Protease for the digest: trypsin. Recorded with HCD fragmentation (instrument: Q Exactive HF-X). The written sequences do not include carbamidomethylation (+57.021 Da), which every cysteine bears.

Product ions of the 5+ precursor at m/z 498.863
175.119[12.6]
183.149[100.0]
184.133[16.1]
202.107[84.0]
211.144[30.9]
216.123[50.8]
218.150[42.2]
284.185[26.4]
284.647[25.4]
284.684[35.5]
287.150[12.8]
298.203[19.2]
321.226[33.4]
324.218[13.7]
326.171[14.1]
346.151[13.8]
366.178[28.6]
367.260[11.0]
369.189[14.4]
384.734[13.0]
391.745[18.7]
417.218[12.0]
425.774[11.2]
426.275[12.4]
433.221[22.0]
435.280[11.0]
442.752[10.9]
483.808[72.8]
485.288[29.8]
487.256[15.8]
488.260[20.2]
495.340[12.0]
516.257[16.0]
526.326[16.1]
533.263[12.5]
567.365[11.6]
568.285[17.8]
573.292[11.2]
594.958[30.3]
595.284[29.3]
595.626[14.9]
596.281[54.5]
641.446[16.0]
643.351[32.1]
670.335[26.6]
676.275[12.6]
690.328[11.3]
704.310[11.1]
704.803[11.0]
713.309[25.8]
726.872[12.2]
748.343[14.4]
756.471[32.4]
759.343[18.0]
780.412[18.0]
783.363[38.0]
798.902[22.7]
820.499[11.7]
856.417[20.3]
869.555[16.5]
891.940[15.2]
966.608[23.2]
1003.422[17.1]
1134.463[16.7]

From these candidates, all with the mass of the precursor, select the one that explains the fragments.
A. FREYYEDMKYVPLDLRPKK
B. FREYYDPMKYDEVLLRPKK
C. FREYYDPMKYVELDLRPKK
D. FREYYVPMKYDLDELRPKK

It is A, FREYYEDMKYVPLDLRPKK. Count the b and y ions that match: 13 for A, 5 for B, 8 for C and 5 for D.

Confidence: 0.99
Peak annotations: 641.45 y5; 321.23 y5²⁺; 756.47 y6; 869.56 y7; 435.28 y7²⁺; 966.61 y8; 483.81 y8²⁺; 433.22 b3; 596.28 b4; 759.34 b5; 1003.42 b7; 1134.46 b8; 713.31 b10²⁺; 426.28 y7-H2O²⁺; 287.15 b2-NH3; 704.31 b10-H2O²⁺; 704.80 b10-NH3²⁺; 568.29 a4; 326.17 int. PLD; 495.34 int. LRPK